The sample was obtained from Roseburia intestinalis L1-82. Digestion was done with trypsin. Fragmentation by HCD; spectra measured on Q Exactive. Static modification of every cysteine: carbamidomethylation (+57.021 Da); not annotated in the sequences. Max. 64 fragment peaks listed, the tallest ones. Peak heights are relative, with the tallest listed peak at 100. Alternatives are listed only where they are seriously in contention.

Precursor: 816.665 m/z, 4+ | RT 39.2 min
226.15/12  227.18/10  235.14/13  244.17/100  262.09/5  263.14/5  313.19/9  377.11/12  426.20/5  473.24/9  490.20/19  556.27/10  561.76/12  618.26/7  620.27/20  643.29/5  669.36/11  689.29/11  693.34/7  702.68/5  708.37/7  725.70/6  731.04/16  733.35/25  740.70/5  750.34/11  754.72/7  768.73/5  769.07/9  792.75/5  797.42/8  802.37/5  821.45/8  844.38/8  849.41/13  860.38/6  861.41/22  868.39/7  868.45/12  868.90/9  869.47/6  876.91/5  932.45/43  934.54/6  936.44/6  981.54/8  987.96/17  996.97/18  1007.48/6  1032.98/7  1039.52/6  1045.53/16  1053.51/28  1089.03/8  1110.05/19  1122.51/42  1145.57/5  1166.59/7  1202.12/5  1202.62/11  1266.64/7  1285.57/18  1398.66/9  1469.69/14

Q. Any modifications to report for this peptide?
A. Yes. Present: oxidation on M24.

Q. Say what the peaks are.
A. y2 +PK = 244.17; y4 +ND = 473.24; y5 +M(+15.99) = 620.27; y6 +I = 733.35; y7 +Q = 861.41; y8 +A = 932.45; y9 +L = 1045.53; b2 +YV = 263.14; b6 = 750.34; b7 +V = 849.41; b8 +S = 936.44; b9 +A = 1007.48; b10 +D = 1122.51; b10²⁺ = 561.76; b11 +Y = 1285.57; b11²⁺ = 643.29; b12 +I = 1398.66; b13 +A = 1469.69; b15²⁺ +HE = 868.39; b17²⁺ +KE = 996.97; b18²⁺ +I = 1053.51; b18³⁺ = 702.68; b19²⁺ +L = 1110.05; b20²⁺ +L = 1166.59; b21²⁺ +A = 1202.12; y2-H2O = 226.15; y5-CH4SO = 556.27; y6-CH4SO = 669.36; y7-CH4SO = 797.42; y7-NH3 = 844.38; y8-CH4SO = 868.45; y9-CH4SO = 981.54; b17-H2O²⁺ = 987.96; a2 = 235.14; internal-IL = 227.18; internal-M(+15.99)N = 262.09; internal-LAQ = 313.19; internal-M(+15.99)ND = 377.11; internal-IM(+15.99)ND = 490.20; b15²⁺ M+1 = 868.90; b21²⁺ M+1 = 1202.62

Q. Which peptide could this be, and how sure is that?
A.
- YVSRDEVSADYIAHEKEILLAQIM(+15.99)NDPK [confident]

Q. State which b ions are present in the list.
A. b2, b6, b7, b8, b9, b10, b11, b12, b13, b15, b17, b18, b19, b20 and b21.

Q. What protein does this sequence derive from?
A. Elongation factor Ts (tsf, C7GBS4), residues 197 to 224.